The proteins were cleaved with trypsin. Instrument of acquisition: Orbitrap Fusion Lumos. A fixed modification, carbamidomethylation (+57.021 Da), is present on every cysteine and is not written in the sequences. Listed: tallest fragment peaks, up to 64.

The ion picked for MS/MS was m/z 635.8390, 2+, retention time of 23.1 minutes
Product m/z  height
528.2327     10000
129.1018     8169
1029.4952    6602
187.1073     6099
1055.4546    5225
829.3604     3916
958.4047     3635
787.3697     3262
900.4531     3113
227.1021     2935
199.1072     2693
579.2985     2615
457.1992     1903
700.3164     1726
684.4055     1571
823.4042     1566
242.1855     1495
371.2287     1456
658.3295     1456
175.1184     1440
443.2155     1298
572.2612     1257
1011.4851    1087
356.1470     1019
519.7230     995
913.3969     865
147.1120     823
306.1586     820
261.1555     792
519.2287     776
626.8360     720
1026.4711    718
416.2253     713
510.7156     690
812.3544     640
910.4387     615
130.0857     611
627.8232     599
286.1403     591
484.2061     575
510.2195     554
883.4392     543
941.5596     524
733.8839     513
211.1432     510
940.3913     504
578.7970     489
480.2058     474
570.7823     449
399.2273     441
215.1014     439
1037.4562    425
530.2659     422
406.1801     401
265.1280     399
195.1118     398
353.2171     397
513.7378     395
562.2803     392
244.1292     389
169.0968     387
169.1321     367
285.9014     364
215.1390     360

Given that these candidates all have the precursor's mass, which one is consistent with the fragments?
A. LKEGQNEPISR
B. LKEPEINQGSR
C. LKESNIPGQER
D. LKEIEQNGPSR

LKEIEQNGPSR, listed as D.

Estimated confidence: confident, 99%
Ions assigned: {"y1+": 175.1184, "b2+": 242.1855, "b3-H2O+": 353.2171, "b3+": 371.2287, "y4+": 416.2253, "y5+": 530.2659, "y10-NH3++": 570.7823, "y10++": 579.2985, "prec-H2O++": 626.8360, "y6+": 658.3295, "y7+": 787.3697, "y8+": 900.4531, "y9-H2O+": 1011.4851, "y9+": 1029.4952}
Probable co-eluting peptide: DVPEEQEHMR, charge 2, m/z 635.28; its peaks: b2+ 215.1014, y2+ 306.1586, y3+ 443.2155, y4+ 572.2612, y5+ 700.3164, y6+ 829.3604, y7+ 958.4047, y8+ 1055.4546